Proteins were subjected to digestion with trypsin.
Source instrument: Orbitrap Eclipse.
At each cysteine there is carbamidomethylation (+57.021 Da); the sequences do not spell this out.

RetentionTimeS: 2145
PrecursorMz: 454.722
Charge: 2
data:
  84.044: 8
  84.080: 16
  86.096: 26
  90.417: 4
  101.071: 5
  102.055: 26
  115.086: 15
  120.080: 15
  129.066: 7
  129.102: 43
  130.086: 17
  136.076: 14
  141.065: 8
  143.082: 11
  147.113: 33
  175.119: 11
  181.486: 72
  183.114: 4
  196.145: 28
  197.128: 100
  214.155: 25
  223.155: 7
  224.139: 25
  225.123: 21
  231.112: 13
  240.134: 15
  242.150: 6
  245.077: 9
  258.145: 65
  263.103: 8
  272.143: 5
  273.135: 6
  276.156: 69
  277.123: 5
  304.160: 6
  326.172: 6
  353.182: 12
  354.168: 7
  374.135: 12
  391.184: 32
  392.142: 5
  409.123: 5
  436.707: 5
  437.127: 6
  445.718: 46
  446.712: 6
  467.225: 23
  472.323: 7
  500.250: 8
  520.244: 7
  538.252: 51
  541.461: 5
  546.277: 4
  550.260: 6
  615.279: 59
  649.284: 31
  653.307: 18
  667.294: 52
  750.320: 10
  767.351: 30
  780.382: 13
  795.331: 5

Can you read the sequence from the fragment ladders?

The precursor has m/z 454.722 and charge 2+, which gives a neutral mass of 907.429 Da.

y ladder, read from the C-terminal end, beginning with water plus a proton (19.018):
y1 147.113: +128.095 = K
y2 276.156: +129.043 = E
y3 391.184: +115.028 = D
y4 538.252: +147.068 = F
y5 667.294: +129.042 = E
y6 780.382: +113.088 = L/I
Beyond the last y ion, up to the whole peptide (MH+): 128.05 = Q

We match the spectrum to QLEFDEK, calculated mass 907.429 Da. The masses do not tell L from I, so that choice is not read from the ladders.

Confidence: 99%
Peak assignments:
84.044 Imm-E-H2O
84.080 Imm-K-NH3
86.096 Imm-L/I
101.071 a(1)+
102.055 Imm-E
120.080 Imm-F
129.102 y(1)-H2O+
130.086 y(1)-NH3+
147.113 y(1)+
214.155 a(2)+
224.139 b(2)-H2O+
225.123 b(2)-NH3+
242.150 b(2)+
245.077 int. DE
258.145 y(2)-H2O+
263.103 int. FD
276.156 y(2)+
353.182 b(3)-H2O+
354.168 b(3)-NH3+
391.184 y(3)+
445.718 p-H2O++
500.250 b(4)-H2O+
520.244 y(4)-H2O+
538.252 y(4)+
615.279 b(5)-H2O+
649.284 y(5)-H2O+
667.294 y(5)+
780.382 y(6)+